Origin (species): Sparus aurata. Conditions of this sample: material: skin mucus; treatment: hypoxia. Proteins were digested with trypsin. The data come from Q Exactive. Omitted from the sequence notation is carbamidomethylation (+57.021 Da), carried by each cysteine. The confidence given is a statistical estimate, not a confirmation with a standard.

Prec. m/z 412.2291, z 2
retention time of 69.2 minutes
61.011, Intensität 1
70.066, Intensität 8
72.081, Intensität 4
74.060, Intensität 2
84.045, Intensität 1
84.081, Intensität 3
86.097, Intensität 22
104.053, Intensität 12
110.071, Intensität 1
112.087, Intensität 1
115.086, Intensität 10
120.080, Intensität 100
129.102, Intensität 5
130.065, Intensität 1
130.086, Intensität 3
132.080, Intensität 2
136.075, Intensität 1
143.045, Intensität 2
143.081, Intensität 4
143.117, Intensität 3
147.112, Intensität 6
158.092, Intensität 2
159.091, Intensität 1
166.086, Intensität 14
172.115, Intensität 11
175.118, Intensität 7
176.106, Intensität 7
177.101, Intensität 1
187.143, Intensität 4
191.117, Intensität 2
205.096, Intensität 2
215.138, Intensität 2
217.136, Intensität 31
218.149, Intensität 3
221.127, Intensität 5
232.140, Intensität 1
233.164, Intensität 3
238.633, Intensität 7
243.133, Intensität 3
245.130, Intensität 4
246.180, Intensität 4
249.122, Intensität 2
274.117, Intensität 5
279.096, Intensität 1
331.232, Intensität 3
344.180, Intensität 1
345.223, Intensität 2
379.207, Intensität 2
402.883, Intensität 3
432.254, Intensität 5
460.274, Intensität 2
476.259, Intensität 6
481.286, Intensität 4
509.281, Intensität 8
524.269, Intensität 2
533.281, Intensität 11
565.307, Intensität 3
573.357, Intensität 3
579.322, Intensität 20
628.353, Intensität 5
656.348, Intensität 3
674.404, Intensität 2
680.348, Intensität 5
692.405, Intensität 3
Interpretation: MIFSGIR [98%]
PTMs: none
Theoretical neutral mass: 822.4422 Da
Intensity explained: 51%
Cleavages seen: 5 of 6
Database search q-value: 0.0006
Protein match: Cytochrome c iso-1/iso-2-like (LOC115578336, A0A671XYI9)
Position in protein: 213-219
Organism: Sparus aurata
Observed mass: 822.444 Da
Labelled peaks: 175.118 y1 | 345.223 y3 | 432.254 y4 | 579.322 y5 | 692.405 y6 | 245.130 b2 | 158.092 y1-NH3 | 217.136 a2 | 86.097 immonium L/I | 104.053 immonium M | 112.087 immonium R-NH3 | 120.080 immonium F
Probably co-isolated: FTIELAK (2+), giving 147.112 y1 | 218.149 y2 | 249.122 b2 | 331.232 y3 | 460.274 y4 | 573.357 y5 | 674.404 y6